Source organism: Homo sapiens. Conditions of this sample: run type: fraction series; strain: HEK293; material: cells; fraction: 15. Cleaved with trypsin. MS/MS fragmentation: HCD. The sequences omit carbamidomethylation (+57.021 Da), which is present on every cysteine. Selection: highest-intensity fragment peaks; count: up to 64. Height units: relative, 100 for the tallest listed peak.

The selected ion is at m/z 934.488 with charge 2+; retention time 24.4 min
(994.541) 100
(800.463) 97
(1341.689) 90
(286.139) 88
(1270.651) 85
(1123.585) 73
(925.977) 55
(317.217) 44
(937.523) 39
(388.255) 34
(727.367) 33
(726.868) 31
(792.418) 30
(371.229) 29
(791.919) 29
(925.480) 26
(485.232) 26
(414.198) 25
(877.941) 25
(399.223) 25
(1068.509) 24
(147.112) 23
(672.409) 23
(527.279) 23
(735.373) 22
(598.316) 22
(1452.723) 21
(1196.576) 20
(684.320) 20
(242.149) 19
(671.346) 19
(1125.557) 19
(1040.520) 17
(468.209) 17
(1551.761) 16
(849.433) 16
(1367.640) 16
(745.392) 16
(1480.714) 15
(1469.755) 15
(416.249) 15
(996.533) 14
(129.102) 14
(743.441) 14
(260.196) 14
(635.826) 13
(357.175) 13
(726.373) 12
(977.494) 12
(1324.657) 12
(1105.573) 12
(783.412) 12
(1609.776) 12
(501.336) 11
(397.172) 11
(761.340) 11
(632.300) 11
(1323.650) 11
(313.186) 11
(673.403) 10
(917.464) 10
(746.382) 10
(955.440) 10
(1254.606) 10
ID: IGDLQAFQ[Deamidated]GHGAGNLAGLK
Confidence: 0.99
Chemical formula: C82H130N24O26 | Calculated mass: 1866.9588 Da | Intensity explained: 86% | Protein match: Amino acid transporter heavy chain SLC3A2 (SLC3A2, P08195) | Protein positions: 227-245 | Species: Homo sapiens | Measured neutral mass: 1866.961 Da | Order taken from the database: G13-N14
Peak assignments:
(994.541) 100 "y11+"
(800.463) 97 "y9+"
(1341.689) 90 "y14+"
(286.139) 88 "b3+"
(1270.651) 85 "y13+"
(1123.585) 73 "y12+"
(925.977) 55 "parent-NH3++"
(317.217) 44 "y3+"
(937.523) 39 "y10+"
(388.255) 34 "y4+"
(727.367) 33 "b7-H2O+"
(726.868) 31 "y15-NH3++"
(792.418) 30 "y16++ M+1"
(371.229) 29 "y4-NH3+"
(791.919) 29 "y16++"
(925.480) 26 "parent-H2O++"
(485.232) 26 "?"
(414.198) 25 "int. GDLQ"
(877.941) 25 "y18++"
(399.223) 25 "b4+"
(1068.509) 24 "b10+"
(147.112) 23 "y1+"
(672.409) 23 "y7+"
(527.279) 23 "b5+"
(735.373) 22 "y15++"
(598.316) 22 "b6+"
(1452.723) 21 "y15-NH3+"
(1196.576) 20 "b12+"
(684.320) 20 "b14++"
(242.149) 19 "int. LQ"
(671.346) 19 "y14++"
(1125.557) 19 "?"
(1040.520) 17 "a10+"
(468.209) 17 "?"
(1551.761) 16 "b16+"
(849.433) 16 "y17++"
(1367.640) 16 "b14+"
(745.392) 16 "b7+"
(1480.714) 15 "b15+"
(1469.755) 15 "y15+"
(416.249) 15 "?"
(996.533) 14 "?"
(129.102) 14 "y1-H2O+"
(743.441) 14 "y8+"
(260.196) 14 "y2+"
(635.826) 13 "y13++"
(357.175) 13 "int. DLQ"
(726.373) 12 "?"
(977.494) 12 "?"
(1324.657) 12 "y14-NH3+"
(1105.573) 12 "?"
(783.412) 12 "y16-NH3++"
(1609.776) 12 "?"
(501.336) 11 "y5+"
(397.172) 11 "?"
(761.340) 11 "?"
(632.300) 11 "?"
(1323.650) 11 "?"
(313.186) 11 "int. LQA"
(673.403) 10 "?"
(917.464) 10 "?"
(746.382) 10 "?"
(955.440) 10 "?"
(1254.606) 10 "?"